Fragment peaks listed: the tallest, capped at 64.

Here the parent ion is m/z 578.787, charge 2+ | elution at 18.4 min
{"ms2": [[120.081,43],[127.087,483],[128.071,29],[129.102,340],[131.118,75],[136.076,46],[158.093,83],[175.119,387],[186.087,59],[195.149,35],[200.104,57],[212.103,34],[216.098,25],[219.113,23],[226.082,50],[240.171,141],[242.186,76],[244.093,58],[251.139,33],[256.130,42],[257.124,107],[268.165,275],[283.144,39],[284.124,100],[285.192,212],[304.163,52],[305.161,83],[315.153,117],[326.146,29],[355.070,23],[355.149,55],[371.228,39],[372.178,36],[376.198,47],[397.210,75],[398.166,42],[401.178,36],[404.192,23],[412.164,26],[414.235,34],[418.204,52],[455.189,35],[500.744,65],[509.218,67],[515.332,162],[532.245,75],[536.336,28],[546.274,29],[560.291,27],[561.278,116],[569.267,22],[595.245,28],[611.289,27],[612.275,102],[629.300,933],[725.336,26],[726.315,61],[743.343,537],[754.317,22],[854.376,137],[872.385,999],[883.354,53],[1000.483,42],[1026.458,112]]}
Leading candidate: no reliable match
Observed mass: 1155.559 Da

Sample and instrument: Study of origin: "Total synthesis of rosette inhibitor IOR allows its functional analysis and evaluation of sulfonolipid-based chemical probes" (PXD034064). The enzyme used for digestion was trypsin.